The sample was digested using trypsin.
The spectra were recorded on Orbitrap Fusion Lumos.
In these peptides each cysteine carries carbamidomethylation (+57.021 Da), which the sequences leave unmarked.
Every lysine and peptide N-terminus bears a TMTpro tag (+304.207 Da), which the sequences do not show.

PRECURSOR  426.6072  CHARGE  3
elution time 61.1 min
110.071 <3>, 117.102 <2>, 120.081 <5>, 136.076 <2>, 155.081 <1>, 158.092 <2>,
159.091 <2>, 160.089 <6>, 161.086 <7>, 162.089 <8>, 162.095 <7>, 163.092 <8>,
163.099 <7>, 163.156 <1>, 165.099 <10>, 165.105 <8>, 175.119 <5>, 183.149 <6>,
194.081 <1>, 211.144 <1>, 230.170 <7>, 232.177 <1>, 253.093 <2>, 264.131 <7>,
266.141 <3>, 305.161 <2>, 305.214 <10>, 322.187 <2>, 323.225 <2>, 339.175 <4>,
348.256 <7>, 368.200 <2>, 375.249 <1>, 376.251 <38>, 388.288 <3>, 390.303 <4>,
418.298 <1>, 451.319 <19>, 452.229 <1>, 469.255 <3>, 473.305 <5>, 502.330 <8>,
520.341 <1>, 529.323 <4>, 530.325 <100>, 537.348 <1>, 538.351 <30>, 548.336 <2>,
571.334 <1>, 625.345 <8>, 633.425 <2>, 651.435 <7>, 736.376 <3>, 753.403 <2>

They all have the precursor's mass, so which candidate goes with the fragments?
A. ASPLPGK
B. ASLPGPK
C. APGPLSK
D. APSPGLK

C; APGPLSK.

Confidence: firm, 99%
Peaks accounted for: 155.08 = int(PG) | 183.15 = int(PL-CO) | 211.14 = int(PL) | 305.21 = whole tag | 348.26 = a1 | 376.25 = b1 | 451.32 = y1 | 473.31 = b2 | 502.33 = a3 | 520.34 = y2-H2O | 530.33 = b3 | 538.35 = y2 | 633.43 = y3-H2O | 651.44 = y3